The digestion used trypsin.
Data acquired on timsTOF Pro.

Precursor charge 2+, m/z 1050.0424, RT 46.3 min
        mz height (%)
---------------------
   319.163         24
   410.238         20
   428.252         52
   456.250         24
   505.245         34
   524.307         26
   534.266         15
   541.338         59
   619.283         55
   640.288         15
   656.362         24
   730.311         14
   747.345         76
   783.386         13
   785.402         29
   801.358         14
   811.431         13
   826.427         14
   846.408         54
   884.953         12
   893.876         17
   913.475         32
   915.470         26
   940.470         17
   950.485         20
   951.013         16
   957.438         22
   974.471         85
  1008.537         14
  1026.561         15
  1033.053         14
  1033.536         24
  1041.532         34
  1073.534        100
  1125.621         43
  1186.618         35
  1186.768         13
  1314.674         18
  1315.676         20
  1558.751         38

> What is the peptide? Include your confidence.
SIINLDEGALVQVQNWDGK (high)

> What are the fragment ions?
319.163 y3, 410.238 b4-18, 428.252 b4, 505.245 y4, 524.307 b5-17, 541.338 b5, 619.283 y5, 656.362 b6, 730.311 y6-17, 747.345 y6, 785.402 b7, 846.408 y7, 913.475 b9, 957.438 y8-17, 974.471 y8, 1008.537 b10-18, 1026.561 b10, 1041.532 parent-17^2, 1073.534 y9, 1125.621 b11, 1186.618 y10, 1314.674 y12, 1315.676 y12 13C, 1558.751 y14